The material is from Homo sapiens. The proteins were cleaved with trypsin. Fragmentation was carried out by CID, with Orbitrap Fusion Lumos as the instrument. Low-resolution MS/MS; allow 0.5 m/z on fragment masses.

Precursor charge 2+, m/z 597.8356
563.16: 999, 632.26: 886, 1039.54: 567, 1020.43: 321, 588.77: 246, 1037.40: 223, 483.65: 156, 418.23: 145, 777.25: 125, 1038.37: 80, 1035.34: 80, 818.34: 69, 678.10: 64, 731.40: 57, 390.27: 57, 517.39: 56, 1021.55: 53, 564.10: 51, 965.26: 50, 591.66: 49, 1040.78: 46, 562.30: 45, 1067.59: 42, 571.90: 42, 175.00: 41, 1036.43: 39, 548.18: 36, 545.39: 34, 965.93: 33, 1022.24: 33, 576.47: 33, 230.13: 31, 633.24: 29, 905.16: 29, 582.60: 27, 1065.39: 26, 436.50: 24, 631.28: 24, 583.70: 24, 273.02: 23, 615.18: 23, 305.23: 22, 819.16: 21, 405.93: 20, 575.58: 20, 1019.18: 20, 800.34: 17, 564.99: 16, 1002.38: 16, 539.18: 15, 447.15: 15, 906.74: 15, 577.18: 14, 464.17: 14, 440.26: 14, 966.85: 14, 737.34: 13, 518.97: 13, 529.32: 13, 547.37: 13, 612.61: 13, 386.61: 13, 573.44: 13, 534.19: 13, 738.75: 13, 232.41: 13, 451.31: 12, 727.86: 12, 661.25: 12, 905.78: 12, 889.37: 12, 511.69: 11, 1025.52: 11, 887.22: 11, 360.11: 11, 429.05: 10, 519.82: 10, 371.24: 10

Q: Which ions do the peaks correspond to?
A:
ion	m/z
y5	563.16
b3	632.26
b7	1020.43
precursor-18^2	588.77
b1	418.23
y7	777.25
b5	818.34
b4	731.40
a1	390.27
b2	517.39
b7 iso1	1021.55
y5 iso1	564.10
y1	175.00
b3 iso1	633.24
b5 iso1	819.16

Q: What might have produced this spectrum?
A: [TMTpro]-IVDVSSDR, 99%

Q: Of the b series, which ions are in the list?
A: b1, b2, b3, b4, b5 and b7.

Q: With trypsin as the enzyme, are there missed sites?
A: No missed cleavages.